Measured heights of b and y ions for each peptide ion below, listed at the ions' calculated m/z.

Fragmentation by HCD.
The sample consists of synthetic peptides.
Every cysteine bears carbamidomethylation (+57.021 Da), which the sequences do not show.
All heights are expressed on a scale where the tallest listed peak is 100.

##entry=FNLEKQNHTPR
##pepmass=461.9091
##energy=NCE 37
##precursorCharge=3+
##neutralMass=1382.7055
idx	m/e	Relative intensity	annotation
1	175.119	81	y1
2	255.643	11	y4^2
3	262.119	51	b2
4	272.172	84	y2
5	373.219	64	y3
6	440.741	42	y7^2
7	505.262	23	y8^2
8	510.278	45	y4
9	561.804	28	y9^2
10	618.826	16	y10^2
11	624.321	100	y5
12	752.380	99	y6
13	880.475	33	y7
14	1009.517	37	y8

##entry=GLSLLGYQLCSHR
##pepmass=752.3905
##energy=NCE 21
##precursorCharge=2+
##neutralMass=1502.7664
idx	m/e	Relative intensity	annotation
1	171.113	4	b2
2	175.119	12	y1
3	258.145	12	b3
4	312.178	5	y2
5	371.229	29	b4
6	399.210	14	y3
7	484.313	26	b5
8	510.738	12	y8^2
9	541.334	6	b6
10	559.241	20	y4
11	567.280	22	y9^2
12	623.822	16	y10^2
13	667.338	40	y11^2
14	672.325	19	y5
15	704.398	6	b7
16	723.880	5	y12^2
17	800.383	28	y6
18	832.456	6	b8
19	945.540	6	b9
20	963.447	22	y7
21	1020.468	100	y8
22	1105.571	4	b10
23	1133.552	26	y9
24	1246.636	3	y10
25	1329.662	6	b12
26	1333.668	2	y11

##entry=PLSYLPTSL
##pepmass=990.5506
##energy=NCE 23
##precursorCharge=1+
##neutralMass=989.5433
idx	m/e	Relative intensity	annotation
1	298.176	5	b3
2	417.234	53	y4
3	461.239	21	b4
4	530.318	15	y5
5	574.324	100	b5
6	671.376	6	b6
7	772.424	7	b7
8	780.414	5	y7
9	859.456	15	b8

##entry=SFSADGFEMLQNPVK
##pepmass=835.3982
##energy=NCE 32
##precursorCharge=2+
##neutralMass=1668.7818
idx	m/e	Relative intensity	annotation
1	147.113	25	y1
2	235.108	100	b2
3	246.181	10	y2
4	322.140	40	b3
5	343.234	85	y3
6	393.177	4	b4
7	457.277	67	y4
8	508.204	9	b5
9	565.225	3	b6
10	585.336	42	y5
11	698.420	46	y6
12	712.294	3	b7
13	829.460	64	y7
14	841.336	2	b8
15	958.503	75	y8
16	972.377	1	b9
17	1085.461	1	b10
18	1105.571	27	y9
19	1162.593	66	y10
20	1277.620	54	y11
21	1348.657	22	y12
22	1435.689	35	y13

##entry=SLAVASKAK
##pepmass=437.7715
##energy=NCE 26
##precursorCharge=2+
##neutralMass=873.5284
idx	m/e	Relative intensity	annotation
1	147.113	7	y1
2	201.123	51	b2
3	218.150	1	y2
4	272.160	32	b3
5	302.195	2	y6^2
6	337.713	17	y7^2
7	346.245	2	y3
8	371.229	5	b4
9	394.255	5	y8^2
10	433.277	10	y4
11	504.314	47	y5
12	603.382	37	y6
13	657.393	3	b7
14	674.420	100	y7

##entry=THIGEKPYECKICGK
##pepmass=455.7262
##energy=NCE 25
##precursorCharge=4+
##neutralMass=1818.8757
idx	m/e	Relative intensity	annotation
1	147.113	3	y1
2	204.134	4	y2
3	239.114	62	b2
4	239.128	5	y4^2
5	333.682	2	b6^2
6	352.198	20	b3
7	364.165	17	y3
8	382.208	1	b7^2
9	383.191	24	y6^2
10	385.516	52	y9^3
11	409.219	4	b4
12	428.214	2	y10^3
13	447.712	5	y7^2
14	448.552	3	b11^3
15	463.740	2	b8^2
16	471.228	2	y11^3
17	477.249	18	y4
18	486.247	3	b12^3
19	490.236	37	y12^3
20	527.930	100	y13^3
21	528.261	88	b9^2
22	529.244	14	y8^2
23	538.262	17	b5
24	539.590	2	b13^3
25	558.597	2	b14^3
26	573.617	12	y14^3
27	577.770	76	y9^2
28	605.344	3	y5
29	608.277	4	b10^2
30	641.818	5	y10^2
31	666.357	7	b6
32	672.324	3	b11^2
33	706.339	3	y11^2
34	734.850	23	y12^2
35	765.375	4	y6
36	791.392	1	y13^2
37	894.417	3	y7
38	1057.480	1	y8
39	1154.533	1	y9

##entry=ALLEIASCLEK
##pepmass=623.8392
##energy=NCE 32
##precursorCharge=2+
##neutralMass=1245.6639
idx	m/e	Relative intensity	annotation
1	147.113	6	y1
2	185.128	94	b2
3	276.155	9	y2
4	298.213	34	b3
5	354.173	2	y6^2
6	389.239	11	y3
7	410.715	2	y7^2
8	427.255	30	b4
9	531.779	1	y9^2
10	540.339	3	b5
11	549.270	16	y4
12	611.376	1	b6
13	636.302	50	y5
14	707.339	100	y6
15	820.423	100	y7
16	949.466	82	y8
17	1062.550	49	y9
18	1175.634	1	y10

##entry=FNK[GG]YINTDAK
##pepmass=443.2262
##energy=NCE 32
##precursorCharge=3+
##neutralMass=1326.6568
idx	m/e	Relative intensity	annotation
1	147.113	29	y1
2	218.150	67	y2
3	252.632	3	b3^2
4	262.119	25	b2
5	333.177	28	y3
6	434.225	35	y4
7	504.257	24	b3
8	533.780	4	y8^2
9	548.267	100	y5
10	661.352	34	y6
11	667.320	28	b4
12	780.404	3	b5
13	824.415	19	y7

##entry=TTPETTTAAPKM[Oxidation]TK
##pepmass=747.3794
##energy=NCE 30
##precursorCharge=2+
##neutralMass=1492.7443
idx	m/e	Relative intensity	annotation
1	203.103	6	b2
2	248.160	1	y2
3	395.196	2	y3
4	429.198	3	b4
5	530.246	2	b5
6	533.284	7	y10^2
7	597.805	2	y11^2
8	620.344	15	y5
9	646.332	100	y12^2
10	691.381	9	y6
11	696.856	2	y13^2
12	762.418	8	y7
13	863.466	8	y8
14	964.513	8	y9
15	1065.561	10	y10
16	1194.604	3	y11
17	1291.656	18	y12

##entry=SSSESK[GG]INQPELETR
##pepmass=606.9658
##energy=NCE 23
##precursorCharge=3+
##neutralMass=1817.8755
idx	m/e	Relative intensity	annotation
1	175.071	12	b2
2	262.103	1	b3
3	276.167	5	y2
4	372.698	43	y6^2
5	391.146	4	b4
6	405.209	5	y3
7	417.204	1	b7^2
8	436.727	3	y7^2
9	474.225	7	b8^2
10	478.178	2	b5
11	493.749	6	y8^2
12	518.293	10	y4
13	538.254	24	b9^2
14	550.291	4	y9^2
15	586.781	1	b10^2
16	647.336	7	y5
17	651.302	2	b11^2
18	671.360	6	y10^2
19	707.844	1	b12^2
20	714.876	18	y11^2
21	720.316	5	b6
22	744.389	100	y6
23	779.397	8	y12^2
24	822.913	27	y13^2
25	833.400	13	b7
26	866.429	2	y14^2
27	872.447	6	y7
28	947.443	7	b8
29	986.490	6	y8
30	1075.501	11	b9
31	1099.574	2	y9